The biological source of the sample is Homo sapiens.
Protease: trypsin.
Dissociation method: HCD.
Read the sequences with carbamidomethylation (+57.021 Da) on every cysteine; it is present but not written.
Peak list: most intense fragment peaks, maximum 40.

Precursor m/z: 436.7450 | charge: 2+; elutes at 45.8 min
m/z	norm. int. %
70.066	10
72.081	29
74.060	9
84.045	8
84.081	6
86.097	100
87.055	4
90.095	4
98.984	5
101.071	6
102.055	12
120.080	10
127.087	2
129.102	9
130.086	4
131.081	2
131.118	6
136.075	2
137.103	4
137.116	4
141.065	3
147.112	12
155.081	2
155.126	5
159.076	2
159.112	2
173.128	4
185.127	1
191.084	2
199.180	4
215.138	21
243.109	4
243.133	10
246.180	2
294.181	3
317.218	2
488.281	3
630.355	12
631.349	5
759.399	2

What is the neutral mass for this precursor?
871.475 Da = 2 × (m/z − 1.00728).

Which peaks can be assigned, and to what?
[(147.112, "y1"), (246.180, "y2"), (317.218, "y3"), (488.281, "y5"), (630.355, "y7"), (759.399, "y8"), (243.133, "b2"), (129.102, "y1-H2O"), (130.086, "y1-NH3"), (215.138, "a2"), (243.109, "internal AGN"), (72.081, "immonium V"), (84.081, "immonium K-NH3"), (86.097, "immonium L/I"), (87.055, "immonium N")]

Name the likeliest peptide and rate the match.
LQ(+0.98)AAGNAVK, confident

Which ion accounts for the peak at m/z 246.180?
The peak at m/z 246.180 is y2: the last 2 residues (VK), charge 1+.

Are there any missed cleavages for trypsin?
Zero missed sites.

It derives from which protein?
Talin-1 (TLN1, Q9Y490), residues 2456 to 2464 (shared; other genes: 1).